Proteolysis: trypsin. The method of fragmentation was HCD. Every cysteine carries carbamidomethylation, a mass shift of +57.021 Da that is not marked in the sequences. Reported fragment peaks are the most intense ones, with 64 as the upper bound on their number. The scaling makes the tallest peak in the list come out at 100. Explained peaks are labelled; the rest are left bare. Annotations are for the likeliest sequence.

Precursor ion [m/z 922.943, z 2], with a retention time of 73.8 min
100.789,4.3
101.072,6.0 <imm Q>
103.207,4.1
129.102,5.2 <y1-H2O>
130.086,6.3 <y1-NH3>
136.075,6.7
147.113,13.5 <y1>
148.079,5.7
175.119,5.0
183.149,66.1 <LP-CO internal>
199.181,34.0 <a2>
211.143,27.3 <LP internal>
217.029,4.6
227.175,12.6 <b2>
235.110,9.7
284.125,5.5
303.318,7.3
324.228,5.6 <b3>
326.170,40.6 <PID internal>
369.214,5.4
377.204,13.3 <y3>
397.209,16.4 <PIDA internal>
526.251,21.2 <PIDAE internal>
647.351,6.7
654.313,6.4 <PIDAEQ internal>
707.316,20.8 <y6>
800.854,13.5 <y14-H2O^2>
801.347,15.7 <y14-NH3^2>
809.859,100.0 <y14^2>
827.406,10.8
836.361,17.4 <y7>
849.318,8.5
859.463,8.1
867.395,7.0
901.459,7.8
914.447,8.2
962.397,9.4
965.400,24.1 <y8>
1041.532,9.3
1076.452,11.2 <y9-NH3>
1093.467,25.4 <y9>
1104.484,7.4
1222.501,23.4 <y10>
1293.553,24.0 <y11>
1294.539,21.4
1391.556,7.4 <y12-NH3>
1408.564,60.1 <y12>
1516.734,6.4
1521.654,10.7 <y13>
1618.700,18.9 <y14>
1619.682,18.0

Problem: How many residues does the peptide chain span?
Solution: Number of residues: 16.

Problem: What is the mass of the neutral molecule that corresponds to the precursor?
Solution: Result 1843.871 Da; calc: (m/z − 1.00728) × 2.

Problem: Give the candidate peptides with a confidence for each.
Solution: LLPIDAEQEESNETEK (prob. 99%)

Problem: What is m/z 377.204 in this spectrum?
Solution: m/z 377.204 represents y3, namely the last 3 residues (TEK), charge 1+.